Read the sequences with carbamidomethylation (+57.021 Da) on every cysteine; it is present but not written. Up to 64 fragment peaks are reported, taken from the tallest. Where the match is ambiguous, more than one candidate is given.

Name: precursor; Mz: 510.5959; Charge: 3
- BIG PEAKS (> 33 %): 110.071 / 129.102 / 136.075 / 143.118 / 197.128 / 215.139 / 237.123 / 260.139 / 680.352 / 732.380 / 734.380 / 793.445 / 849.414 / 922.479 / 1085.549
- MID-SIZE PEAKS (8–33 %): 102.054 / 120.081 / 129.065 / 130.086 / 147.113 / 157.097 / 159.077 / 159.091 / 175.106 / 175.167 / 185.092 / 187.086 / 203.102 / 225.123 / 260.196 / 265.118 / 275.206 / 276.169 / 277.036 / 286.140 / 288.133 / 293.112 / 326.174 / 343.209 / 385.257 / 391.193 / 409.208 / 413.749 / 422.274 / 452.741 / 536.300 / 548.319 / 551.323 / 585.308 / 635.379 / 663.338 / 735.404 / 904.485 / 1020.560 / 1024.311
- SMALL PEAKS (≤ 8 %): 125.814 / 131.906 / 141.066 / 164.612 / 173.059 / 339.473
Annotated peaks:
y8: 1085.55
y6: 793.45
y7: 922.48
Imm-Y: 136.08
a2: 215.14
y1-18: 129.10
y5: 680.35
a1: 102.05
b2-18: 225.12
y1-17: 130.09
y3: 422.27
Imm-F: 120.08
y1: 147.11
y4: 551.32
b3-18: 326.17
y2: 275.21
y7-18(2+): 452.74
y7-18: 904.49
y5-17: 663.34
Candidate: ELTTYEIEEFKK
Confidence: very strong
Modifications: none
Elemental formula: C70H108N14O24
Monoisotopic mass: 1528.7661 Da
Error: -0.1 ppm
Explained intensity: 37%
Cleavages seen: 8 of 11
Residues whose order the peaks leave open: E1-T4

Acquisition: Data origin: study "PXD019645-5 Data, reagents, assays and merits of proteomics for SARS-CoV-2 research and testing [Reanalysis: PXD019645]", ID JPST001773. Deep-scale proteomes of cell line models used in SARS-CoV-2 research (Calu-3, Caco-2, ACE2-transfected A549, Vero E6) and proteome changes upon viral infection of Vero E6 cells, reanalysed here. The enzyme used for digestion was trypsin. Measured on Orbitrap Fusion Lumos.